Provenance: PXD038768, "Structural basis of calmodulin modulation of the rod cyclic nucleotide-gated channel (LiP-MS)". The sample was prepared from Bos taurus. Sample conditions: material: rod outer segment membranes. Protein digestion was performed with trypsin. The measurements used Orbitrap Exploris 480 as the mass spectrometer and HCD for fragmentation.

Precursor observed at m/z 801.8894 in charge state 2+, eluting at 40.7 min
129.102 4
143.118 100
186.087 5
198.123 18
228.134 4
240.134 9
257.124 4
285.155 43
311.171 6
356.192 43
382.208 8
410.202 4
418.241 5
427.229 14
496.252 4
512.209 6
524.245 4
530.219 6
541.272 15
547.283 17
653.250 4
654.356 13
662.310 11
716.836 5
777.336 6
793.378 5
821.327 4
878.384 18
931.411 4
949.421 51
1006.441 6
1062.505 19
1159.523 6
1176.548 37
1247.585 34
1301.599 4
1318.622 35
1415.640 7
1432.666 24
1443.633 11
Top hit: (cam)-INAANIATDDERDK (confidence 80%)
Fragment assignments: 129.10 is y1-H2O, 143.12 is a1, 186.09 is int(NA), 228.13 is int(NI), 257.12 is int(NAA), 285.16 is b2, 356.19 is b3, 410.20 is b4-NH3, 418.24 is y3, 427.23 is b4, 524.25 is b5-NH3, 541.27 is b5, 547.28 is y4, 654.36 is b6, 662.31 is y5, 716.84 is y13(2+), 777.34 is y6, 793.38 is precursor-NH3(2+), 878.38 is y7, 931.41 is y8-H2O, 949.42 is y8, 1062.51 is y9, 1159.52 is y10-NH3, 1176.55 is y10, 1247.59 is y11, 1301.60 is y12-NH3, 1318.62 is y12, 1415.64 is y13-NH3, 1432.67 is y13